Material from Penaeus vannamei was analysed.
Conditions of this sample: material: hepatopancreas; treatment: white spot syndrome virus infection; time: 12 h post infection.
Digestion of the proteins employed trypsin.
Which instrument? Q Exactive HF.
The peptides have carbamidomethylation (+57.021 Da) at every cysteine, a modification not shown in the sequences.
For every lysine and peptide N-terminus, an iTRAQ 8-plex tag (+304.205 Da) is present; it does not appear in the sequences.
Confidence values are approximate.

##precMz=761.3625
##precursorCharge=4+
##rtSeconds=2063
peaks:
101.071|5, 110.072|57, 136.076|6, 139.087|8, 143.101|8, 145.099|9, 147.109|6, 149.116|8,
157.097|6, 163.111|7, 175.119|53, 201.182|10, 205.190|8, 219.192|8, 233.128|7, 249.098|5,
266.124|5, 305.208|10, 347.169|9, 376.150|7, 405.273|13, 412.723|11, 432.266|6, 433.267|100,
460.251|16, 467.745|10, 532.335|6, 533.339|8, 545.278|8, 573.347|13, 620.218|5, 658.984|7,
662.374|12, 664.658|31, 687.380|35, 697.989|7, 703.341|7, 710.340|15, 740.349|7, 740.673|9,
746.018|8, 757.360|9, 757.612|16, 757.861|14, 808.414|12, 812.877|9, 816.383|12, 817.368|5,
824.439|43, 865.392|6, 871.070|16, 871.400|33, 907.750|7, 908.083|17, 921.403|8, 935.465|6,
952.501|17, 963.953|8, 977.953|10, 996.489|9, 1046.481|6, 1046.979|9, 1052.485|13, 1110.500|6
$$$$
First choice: QPYDENGFRPDGCLHQHNILGDR
Chance of being right: 99%
Lower-ranked matches: n/a
Theoretical neutral mass: 3041.4469 Da
Mass error: -8.5 ppm
Cleavages seen: 12 of 22
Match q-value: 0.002
Residues the ladder does not order: P2-D4, E5-N6, G7-R9, P10-D11, G12-L14, N18-I19, G21-D22
Labelled peaks:
101.071,imm(Q)
110.072,imm(H)
136.076,imm(Y)
175.119,y1
266.124,internal HQ
347.169,y3
376.150,internal PYD
405.273,a1
412.723,y7(2+)
433.267,b1
460.251,y4
467.745,y8-H2O(2+)
545.278,y9(2+)
664.658,y17(3+)
687.380,y6
710.340,y12(2+)
740.349,b16(3+)
808.414,b4
816.383,y14(2+)
824.439,y7
935.465,y8-NH3
952.501,y8
996.489,y17(2+)